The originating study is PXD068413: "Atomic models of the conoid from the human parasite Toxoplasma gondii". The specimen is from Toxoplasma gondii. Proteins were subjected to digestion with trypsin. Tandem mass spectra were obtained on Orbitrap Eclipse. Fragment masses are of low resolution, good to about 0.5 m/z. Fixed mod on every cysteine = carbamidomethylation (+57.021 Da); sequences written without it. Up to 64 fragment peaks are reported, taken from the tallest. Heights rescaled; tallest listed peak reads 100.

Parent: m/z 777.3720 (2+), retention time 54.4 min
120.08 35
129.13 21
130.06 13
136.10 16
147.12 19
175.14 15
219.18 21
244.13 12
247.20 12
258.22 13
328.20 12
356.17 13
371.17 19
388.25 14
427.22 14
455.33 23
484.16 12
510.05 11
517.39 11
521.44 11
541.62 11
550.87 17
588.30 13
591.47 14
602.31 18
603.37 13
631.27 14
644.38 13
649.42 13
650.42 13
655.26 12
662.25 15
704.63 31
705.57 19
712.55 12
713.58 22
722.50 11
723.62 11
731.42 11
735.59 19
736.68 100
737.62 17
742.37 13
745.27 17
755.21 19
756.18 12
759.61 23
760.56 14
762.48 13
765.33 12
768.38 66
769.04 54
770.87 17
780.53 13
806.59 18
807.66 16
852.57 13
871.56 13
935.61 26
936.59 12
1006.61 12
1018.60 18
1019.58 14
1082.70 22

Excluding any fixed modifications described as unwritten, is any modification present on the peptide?
Modified: yes (oxidation on M5 and oxidation on M8).

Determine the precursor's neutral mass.
Subtract 1.00728 from the m/z and multiply the result by 2: 1552.729 Da.

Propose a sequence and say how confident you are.
QPFVM(ox)EAM(ox)AELQK
Reliability: very high, 99%

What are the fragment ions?
* 120.08 = Imm-F
* 147.12 = y1
* 356.17 = b3-NH3
* 388.25 = y3
* 455.33 = b4-NH3
* 517.39 = y4
* 588.30 = y5
* 591.47 = a5 or y10++
* 602.31 = b5-NH3
* 704.63 = y12-H2O++
* 713.58 = y12++
* 731.42 = b6-NH3
* 735.59 = y6
* 768.38 = precursor-H2O++
* 806.59 = y7
* 935.61 = y8
* 936.59 = y8 M+1
* 1082.70 = y9

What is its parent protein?
Uncharacterized protein (TGME49_221295, S8F7W0), residues 29 to 41.

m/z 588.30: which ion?
m/z 588.30 is due to y5, that is, the last 5 residues (AELQK), charge 1+.

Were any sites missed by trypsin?
There are none.

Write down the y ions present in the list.
y1, y3, y4, y5, y6, y7, y8, y9 and y12.